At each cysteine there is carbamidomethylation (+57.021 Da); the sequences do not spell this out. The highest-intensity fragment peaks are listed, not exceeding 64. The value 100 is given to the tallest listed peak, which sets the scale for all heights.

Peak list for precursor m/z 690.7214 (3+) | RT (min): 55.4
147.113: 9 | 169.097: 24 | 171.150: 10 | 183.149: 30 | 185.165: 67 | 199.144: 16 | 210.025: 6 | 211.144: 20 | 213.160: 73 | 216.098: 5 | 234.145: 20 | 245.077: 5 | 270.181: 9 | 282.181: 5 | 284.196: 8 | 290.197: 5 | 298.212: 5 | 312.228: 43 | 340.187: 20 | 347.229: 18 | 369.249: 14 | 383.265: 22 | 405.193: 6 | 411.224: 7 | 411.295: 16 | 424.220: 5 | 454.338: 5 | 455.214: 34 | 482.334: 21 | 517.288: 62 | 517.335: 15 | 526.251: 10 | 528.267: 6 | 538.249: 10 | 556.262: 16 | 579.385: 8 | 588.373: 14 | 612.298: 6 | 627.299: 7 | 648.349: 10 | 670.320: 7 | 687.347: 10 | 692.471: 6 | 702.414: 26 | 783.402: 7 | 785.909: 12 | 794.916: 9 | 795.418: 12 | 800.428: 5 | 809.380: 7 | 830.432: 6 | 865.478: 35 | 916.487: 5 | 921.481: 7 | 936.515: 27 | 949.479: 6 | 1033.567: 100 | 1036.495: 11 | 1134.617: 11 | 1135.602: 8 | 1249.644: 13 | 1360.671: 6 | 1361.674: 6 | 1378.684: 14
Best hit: IVVVAPIEDTPAYNAGILSK
Est. probability: 0.99
Modifications: none; Theoretical neutral mass: 2069.1409 Da; Explained intensity: 84%; Species: Synechocystis sp.; Neutral mass: 2069.142 Da; Order not shown by the fragments: I1-V2, G16-I17
Peak assignments: 147.113 = y1, 234.145 = y2, 347.229 = y3, 517.335 = y5, 588.373 = y6, 702.414 = y7, 865.478 = y8, 936.515 = y9, 1033.567 = y10, 517.288 = y10++, 1134.617 = y11, 1249.644 = y12, 1378.684 = y13, 794.916 = y15++, 830.432 = y16++, 213.160 = b2, 312.228 = b3, 411.295 = b4, 482.334 = b5, 579.385 = b6, 692.471 = b7, 1360.671 = y13-H2O, 785.909 = y15-H2O++, 185.165 = a2, 454.338 = a5, 169.097 = int. AP, 171.150 = int. VV-CO, 183.149 = int. PI-CO, 199.144 = int. VV, 211.144 = int. PI, 245.077 = int. ED, 270.181 = int. VVA, 282.181 = int. API, 284.196 = int. GIL, 298.212 = int. VVV, 340.187 = int. PIE, 369.249 = int. VVVA, 411.224 = int. APIE, 455.214 = int. PIED, 556.262 = int. PIEDT, 795.418 = y15++ isotope, 1361.674 = y13-H2O isotope

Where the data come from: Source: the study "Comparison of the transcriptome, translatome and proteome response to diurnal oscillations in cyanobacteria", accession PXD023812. The analysed material came from Synechocystis sp. PCC 6803 substr. GT-I. The sample: strain: PCC 6803 substrain GT-I; material: cells; medium: BG-11; setting: turbidostat photobioreactor, artificial day-night light regime, 7% CO2. enzyme=trypsin. These are HCD spectra acquired on Q Exactive HF.